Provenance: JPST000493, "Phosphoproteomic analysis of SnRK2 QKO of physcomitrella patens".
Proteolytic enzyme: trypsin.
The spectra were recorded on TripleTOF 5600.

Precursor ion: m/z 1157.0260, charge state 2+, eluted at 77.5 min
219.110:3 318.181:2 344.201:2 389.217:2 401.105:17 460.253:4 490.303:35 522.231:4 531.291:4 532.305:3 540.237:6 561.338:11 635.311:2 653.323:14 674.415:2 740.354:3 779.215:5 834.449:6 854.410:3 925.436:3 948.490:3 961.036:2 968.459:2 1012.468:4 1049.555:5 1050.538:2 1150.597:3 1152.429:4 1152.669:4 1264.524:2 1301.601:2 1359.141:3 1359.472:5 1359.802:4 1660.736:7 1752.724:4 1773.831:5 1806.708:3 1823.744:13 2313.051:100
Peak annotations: y4 = 490.303; y5 +A = 561.338; y6 +L = 674.415; y7 +C(+57.02) = 834.449; y8 +N = 948.490; y9 +T = 1049.555; y10 +T = 1150.597; y11 +C(+47.98) = 1301.601; y15 = 1660.736; y16 +I = 1773.831; b5 = 540.237; b6 +I = 653.323; b7 +S = 740.354; b8 +N = 854.410; b9 +A = 925.436; b10 +S = 1012.468; b12 +C(+47.98)T = 1264.524; b16 = 1752.724; b17 +A = 1823.744; b5-H2O = 522.231; b6-H2O = 635.311; b17-NH3 = 1806.708; precursor = 2313.051
Possible peptides:
1. HSDSIISNASC(+47.98)TTNC(+57.02)LAPFVK: 0.90
Molecular formula: C95H153N27O36S2
Precursor mass error: -1.7 ppm
Bond coverage: 13 of 20
Precursor neutral mass: 2312.037 Da
Residues whose order the peaks leave open: H1-I5, P18-K21